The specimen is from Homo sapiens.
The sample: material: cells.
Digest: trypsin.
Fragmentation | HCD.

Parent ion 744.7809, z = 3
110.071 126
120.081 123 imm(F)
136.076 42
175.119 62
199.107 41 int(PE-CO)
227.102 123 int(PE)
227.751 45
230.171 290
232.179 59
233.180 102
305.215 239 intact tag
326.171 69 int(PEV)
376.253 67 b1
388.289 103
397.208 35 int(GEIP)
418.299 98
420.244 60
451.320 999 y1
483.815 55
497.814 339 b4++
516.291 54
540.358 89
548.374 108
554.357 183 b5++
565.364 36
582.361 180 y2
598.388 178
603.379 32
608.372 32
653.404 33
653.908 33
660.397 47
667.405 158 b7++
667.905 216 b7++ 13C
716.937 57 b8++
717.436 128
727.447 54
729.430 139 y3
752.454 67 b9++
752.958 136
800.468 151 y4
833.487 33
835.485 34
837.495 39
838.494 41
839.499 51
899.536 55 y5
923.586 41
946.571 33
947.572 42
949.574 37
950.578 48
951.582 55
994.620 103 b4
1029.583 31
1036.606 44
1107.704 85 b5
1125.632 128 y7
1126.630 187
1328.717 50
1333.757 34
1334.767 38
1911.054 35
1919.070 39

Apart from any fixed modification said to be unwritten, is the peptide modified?
Yes, the peptide bears a TMTpro tag on the N-terminus, a TMTpro tag on K2 and a TMTpro tag on K12.

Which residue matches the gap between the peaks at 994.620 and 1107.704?
The gap equals 113.084 and corresponds to leucine or isoleucine (L/I), which has a residue mass of 113.084.

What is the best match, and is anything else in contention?
[+304.2071]-AK[+304.2071]GEIPEVAFMK[+304.2071]
Match confidence: confident, 99%
Not ruled out: none close

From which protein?
Nuclear RNA export factor 1 (NXF1, Q9UBU9), residues 608 to 619.

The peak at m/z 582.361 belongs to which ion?
Peak at m/z 582.361, assigned y2: the last 2 residues (MK), charge 1+.